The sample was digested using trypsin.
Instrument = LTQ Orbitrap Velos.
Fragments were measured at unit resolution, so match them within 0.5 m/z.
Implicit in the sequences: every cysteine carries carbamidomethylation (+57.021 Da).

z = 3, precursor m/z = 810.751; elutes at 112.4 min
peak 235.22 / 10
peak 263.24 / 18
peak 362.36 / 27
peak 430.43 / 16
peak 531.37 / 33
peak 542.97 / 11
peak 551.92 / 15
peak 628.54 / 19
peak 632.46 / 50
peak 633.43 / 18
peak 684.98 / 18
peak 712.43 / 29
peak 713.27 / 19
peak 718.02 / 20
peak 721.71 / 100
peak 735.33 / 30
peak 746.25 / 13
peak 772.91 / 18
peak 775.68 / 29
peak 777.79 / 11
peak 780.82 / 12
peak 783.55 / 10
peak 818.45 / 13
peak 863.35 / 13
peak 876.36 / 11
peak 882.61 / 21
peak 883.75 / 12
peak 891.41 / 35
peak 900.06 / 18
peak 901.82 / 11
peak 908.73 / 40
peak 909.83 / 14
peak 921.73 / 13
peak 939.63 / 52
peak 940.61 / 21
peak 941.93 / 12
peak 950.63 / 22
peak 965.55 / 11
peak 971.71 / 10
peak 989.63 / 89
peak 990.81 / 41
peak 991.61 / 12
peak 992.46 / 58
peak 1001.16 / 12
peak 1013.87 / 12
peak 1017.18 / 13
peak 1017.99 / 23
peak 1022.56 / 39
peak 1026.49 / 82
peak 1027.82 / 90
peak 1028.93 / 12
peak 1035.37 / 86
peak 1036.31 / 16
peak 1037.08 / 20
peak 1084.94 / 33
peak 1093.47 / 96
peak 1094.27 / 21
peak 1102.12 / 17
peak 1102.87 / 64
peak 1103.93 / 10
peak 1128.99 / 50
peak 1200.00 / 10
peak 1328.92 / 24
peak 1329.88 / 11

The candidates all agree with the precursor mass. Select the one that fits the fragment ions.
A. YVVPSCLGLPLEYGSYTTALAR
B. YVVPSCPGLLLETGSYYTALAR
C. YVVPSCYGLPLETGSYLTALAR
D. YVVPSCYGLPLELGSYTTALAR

Option: A; peptide: YVVPSCLGLPLEYGSYTTALAR. b and y ions with a match: 18 for A, 12 for B, 7 for C and 10 for D.

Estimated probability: 99%
Annotation:
- 721.71: y13^2+
- 1093.47: b20^2+
- 1027.82: b19-H2O^2+
- 989.63: b9
- 1035.37: y19^2+
- 1102.87: y10
- 939.63: y9
- 1128.99: b21^2+
- 632.46: y6
- 990.81: b9 iso1
- 1084.94: y20^2+
- 531.37: y5
- 362.36: b3
- 1328.92: b12
- 950.63: b17^2+
- 882.61: y8
- 940.61: y9 iso1
- 900.06: b16^2+
- 633.43: y6 iso1
- 263.24: b2
- 430.43: y4
- 551.92: y10^2+
- 818.45: b15^2+
- 863.35: y16^2+
- 1001.16: b18^2+
- 883.75: y8 iso1
- 1329.88: b12 iso1
- 235.22: a2
- 1103.93: y10 iso1
- 971.71: b9-H2O